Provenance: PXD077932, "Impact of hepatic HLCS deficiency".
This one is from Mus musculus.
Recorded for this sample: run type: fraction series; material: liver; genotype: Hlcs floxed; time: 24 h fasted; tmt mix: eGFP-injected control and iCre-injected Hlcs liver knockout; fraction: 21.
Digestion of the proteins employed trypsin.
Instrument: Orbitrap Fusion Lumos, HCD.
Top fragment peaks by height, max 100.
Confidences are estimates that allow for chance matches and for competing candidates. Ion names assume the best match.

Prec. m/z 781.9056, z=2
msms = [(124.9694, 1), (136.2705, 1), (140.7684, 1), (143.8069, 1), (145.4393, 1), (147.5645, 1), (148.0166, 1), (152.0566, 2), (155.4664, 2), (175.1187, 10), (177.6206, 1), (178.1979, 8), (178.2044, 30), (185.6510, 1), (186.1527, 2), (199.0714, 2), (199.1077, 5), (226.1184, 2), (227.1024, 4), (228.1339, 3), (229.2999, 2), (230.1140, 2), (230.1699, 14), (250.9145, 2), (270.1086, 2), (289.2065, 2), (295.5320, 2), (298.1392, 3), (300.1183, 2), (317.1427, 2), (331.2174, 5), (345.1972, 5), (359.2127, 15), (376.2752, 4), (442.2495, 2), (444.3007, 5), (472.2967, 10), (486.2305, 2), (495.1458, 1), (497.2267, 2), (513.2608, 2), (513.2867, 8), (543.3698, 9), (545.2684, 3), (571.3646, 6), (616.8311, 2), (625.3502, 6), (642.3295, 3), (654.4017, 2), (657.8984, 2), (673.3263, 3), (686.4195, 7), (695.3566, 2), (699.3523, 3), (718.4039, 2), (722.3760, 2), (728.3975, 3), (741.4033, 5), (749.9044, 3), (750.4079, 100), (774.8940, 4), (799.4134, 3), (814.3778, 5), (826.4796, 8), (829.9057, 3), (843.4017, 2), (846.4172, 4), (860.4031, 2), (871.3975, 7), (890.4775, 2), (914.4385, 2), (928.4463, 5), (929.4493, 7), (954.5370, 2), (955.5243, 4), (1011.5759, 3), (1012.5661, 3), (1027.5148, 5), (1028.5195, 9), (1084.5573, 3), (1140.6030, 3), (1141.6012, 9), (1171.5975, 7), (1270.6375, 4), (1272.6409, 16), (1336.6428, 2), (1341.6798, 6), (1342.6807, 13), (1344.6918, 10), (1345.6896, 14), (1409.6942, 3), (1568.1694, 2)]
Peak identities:
y1: 175.1187
y5: 545.2684
y6: 673.3263
b1: 359.2127
b2: 472.2967
b3: 571.3646
b4: 718.4039
b6: 890.4775
y9-CH4SO: 928.4463
y10-CH4SO: 1027.5148
y11-CH4SO: 1140.6030
b4-CH4SO: 654.4017
a1: 331.2174
a2: 444.3007
a3: 543.3698
parent-CH4SO^2: 749.9044
whole tag: 230.1699
Leading candidate: [+229.1629]-EIVM[+15.9949]ATQGPSER (prob. 0.90)
Mods: a TMT 6/10/11-plex tag on the N-terminus and oxidation on M4
Elemental formula: C62[13C]4H112N17[15N]O23S
Precursor error: -0.4 ppm
Bonds covered: 7 of 11
Taxon: Mus musculus
Neutral mass: 1561.797 Da
Residues the ladder does not order: A5-T6, G8-E11